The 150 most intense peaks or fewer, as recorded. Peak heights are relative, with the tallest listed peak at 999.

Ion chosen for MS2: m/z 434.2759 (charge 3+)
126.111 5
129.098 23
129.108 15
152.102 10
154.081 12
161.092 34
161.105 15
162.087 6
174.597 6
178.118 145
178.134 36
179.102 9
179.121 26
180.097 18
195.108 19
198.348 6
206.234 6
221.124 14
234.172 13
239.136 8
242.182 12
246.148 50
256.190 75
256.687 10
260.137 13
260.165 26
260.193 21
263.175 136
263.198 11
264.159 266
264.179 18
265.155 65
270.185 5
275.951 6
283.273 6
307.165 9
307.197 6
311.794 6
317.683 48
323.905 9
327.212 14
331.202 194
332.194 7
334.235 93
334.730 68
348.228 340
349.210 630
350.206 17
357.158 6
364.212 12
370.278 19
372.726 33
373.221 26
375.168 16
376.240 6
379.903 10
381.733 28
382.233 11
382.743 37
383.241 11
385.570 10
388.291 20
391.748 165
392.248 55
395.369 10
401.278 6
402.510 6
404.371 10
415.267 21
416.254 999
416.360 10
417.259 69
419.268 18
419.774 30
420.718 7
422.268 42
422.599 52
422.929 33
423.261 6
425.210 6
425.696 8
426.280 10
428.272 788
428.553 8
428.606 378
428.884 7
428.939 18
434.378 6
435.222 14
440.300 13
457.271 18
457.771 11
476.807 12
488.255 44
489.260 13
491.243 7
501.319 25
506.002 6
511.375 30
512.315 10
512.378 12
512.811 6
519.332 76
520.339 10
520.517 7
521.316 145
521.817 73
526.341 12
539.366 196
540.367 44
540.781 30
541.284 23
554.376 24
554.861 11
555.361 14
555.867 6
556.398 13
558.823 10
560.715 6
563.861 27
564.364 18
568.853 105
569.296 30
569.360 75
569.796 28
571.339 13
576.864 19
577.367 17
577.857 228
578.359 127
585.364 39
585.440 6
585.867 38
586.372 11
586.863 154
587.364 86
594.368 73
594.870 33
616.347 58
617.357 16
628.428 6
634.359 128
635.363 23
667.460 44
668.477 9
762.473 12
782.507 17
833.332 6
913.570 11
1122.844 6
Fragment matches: 270.185 [b5²⁺] | 317.683 [y5²⁺] | 327.212 [b3] | 334.235 [b6²⁺] | 372.726 [y6-H2O²⁺] | 373.221 [y6-NH3²⁺] | 375.168 [KDM internal] | 381.733 [y6²⁺] | 382.233 [y6²⁺ M+1] | 382.743 [b7-H2O²⁺] | 383.241 [b7-H2O²⁺ M+1] | 388.291 [y3] | 391.748 [b7²⁺] | 392.248 [b7²⁺ M+1] | 426.280 [GRLV internal] | 428.272 [precursor-H2O³⁺] | 428.606 [precursor-H2O³⁺ M+1] | 428.939 [precursor-H2O³⁺ M+2] | 440.300 [b4] | 457.271 [b8²⁺] | 457.771 [b8²⁺ M+1] | 488.255 [DMKI internal] | 489.260 [DMKI internal M+1] | 501.319 [y4-H2O] | 512.315 [b9-H2O²⁺] | 519.332 [y4] | 520.339 [y4 M+1] | 521.316 [b9²⁺] | 521.817 [b9²⁺ M+1] | 539.366 [b5] | 540.367 [b5 M+1] | 568.853 [b10-H2O²⁺] | 577.857 [b10²⁺] | 578.359 [b10²⁺ M+1] | 585.364 [y10-H2O²⁺] | 585.867 [y10-H2O²⁺ M+1] | 586.372 [y10-H2O²⁺ M+2] | 594.368 [y10²⁺] | 594.870 [y10²⁺ M+1] | 616.347 [y5-H2O] | 617.357 [y5-H2O M+1] | 634.359 [y5] | 635.363 [y5 M+1] | 667.460 [b6]
Interpretation: LGRLVKDMKIK
Estimated confidence: high, 99%
Other contenders: none close
Elemental formula: C58H109N17O14S
Precursor error: -0.1 ppm
Share of listed intensity explained: 42%
Backbone bonds with an ion: 9 of 10
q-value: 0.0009
Source protein: Small ribosomal subunit protein uS5 (RPS2, P15880)
Position in protein: 66-76
Protein's organism: Homo sapiens
Precursor neutral mass: 1299.806 Da
Stretches of unproven order: G2-R3

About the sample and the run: Biological source: Homo sapiens. Enzyme: none (no digestion step). Fragmentation mode: CID.